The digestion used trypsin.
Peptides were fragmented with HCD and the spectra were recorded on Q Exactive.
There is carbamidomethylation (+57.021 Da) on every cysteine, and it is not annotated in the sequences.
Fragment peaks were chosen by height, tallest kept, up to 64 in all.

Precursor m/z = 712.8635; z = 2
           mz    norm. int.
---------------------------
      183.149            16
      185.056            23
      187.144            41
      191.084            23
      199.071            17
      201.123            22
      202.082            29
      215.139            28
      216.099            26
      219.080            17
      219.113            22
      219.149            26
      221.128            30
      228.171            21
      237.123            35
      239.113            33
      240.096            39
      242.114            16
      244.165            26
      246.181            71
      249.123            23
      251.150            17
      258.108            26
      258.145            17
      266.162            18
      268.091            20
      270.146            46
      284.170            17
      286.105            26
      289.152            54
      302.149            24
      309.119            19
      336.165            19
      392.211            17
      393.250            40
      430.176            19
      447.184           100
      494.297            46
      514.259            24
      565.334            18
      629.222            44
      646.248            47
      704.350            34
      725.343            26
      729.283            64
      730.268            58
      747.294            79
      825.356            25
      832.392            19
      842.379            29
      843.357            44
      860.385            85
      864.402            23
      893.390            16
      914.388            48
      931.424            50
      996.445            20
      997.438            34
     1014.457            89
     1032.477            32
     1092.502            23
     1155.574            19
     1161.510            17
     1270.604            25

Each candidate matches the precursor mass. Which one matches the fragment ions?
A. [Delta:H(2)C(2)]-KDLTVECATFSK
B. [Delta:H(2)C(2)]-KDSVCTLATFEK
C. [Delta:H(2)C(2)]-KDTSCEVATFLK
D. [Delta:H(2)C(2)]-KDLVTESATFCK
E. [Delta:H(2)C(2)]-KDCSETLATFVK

E

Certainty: 0.90
Interpreted peaks:
b9-H2O: 1014.457
b7: 860.385
b6: 747.294
y2: 246.181
b6-H2O: 729.283
b6-NH3: 730.268
b8: 931.424
b8-NH3: 914.388
b5: 646.248
y4: 494.297
b2: 270.146
b7-NH3: 843.357
b5-NH3: 629.222
internal-TL-CO: 187.144
y3: 393.250
prec-NH3++: 704.350
b9: 1032.477
internal-TF-CO: 221.128
b7-H2O: 842.379
internal-TL: 215.139
y11: 1270.604
internal-TF: 249.123
y2-H2O: 228.171
a7: 832.392
b3: 430.176
y10: 1155.574
y5: 565.334
b10-H2O: 1161.510